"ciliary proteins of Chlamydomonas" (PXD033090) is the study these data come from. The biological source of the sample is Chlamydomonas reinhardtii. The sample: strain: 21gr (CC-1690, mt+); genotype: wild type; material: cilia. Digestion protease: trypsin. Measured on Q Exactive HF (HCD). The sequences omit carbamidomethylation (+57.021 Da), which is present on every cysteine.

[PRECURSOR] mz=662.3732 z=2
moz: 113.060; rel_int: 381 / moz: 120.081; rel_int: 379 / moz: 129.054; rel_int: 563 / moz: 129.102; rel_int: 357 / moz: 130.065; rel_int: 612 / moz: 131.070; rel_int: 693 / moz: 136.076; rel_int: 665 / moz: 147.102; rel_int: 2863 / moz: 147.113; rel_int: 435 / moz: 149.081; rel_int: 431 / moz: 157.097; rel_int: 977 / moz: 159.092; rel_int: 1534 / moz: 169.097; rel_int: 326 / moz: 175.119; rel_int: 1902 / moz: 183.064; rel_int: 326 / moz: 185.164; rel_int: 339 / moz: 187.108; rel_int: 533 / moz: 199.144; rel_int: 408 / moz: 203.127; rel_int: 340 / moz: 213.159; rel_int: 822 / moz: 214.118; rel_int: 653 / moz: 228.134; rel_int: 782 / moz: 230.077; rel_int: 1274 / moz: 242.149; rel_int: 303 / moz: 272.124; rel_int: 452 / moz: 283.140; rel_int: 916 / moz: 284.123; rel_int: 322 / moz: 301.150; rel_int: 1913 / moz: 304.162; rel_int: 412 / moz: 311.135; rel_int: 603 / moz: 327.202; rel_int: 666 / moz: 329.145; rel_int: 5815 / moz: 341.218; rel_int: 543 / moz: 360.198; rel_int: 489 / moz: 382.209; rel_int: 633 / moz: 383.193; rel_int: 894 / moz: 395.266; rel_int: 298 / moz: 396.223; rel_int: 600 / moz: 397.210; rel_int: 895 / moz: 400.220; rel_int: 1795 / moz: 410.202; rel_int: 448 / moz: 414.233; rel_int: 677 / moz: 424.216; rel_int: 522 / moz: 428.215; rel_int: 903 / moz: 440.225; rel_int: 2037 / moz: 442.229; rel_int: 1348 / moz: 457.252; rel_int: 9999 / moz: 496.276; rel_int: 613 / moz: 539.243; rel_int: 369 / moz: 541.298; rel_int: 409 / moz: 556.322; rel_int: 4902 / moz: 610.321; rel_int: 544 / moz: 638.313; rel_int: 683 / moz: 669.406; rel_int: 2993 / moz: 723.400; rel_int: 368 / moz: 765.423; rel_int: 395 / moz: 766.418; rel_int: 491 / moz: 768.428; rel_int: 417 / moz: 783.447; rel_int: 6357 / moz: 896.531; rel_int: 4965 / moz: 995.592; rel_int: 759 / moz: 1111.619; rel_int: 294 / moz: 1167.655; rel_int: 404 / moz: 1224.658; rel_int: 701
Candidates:
  VGGDVLNIVPGQR (high, 99%)
Elemental formula: C57H98N18O18 | Theoretical neutral mass: 1322.7306 Da | Precursor error: +0.9 ppm | Bonds covered: 11 of 12 | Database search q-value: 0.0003 | Neutral mass: 1322.732 Da | Stretches of unproven order: G11-Q12
Peak annotations: 129.102 is a2, 157.097 is b2, 175.119 is y1, 185.164 is internal VL-CO, 213.159 is internal VL, 214.118 is b3, 228.134 is internal LN, 230.077 is internal GGD, 272.124 is internal GDV, 283.140 is internal PGQ, 301.150 is a4, 311.135 is b4-H2O, 327.202 is internal VLN, 329.145 is b4, 341.218 is internal LNI, 360.198 is y3, 382.209 is internal VPGQ, 400.220 is a5, 410.202 is b5-H2O, 428.215 is b5, 440.225 is y4-NH3, 442.229 is internal DVLN, 457.252 is y4, 541.298 is b6, 556.322 is y5, 638.313 is b7-NH3, 669.406 is y6, 766.418 is y7-NH3, 768.428 is b8, 783.447 is y7, 896.531 is y8, 995.592 is y9, 1167.655 is y11, 1224.658 is y12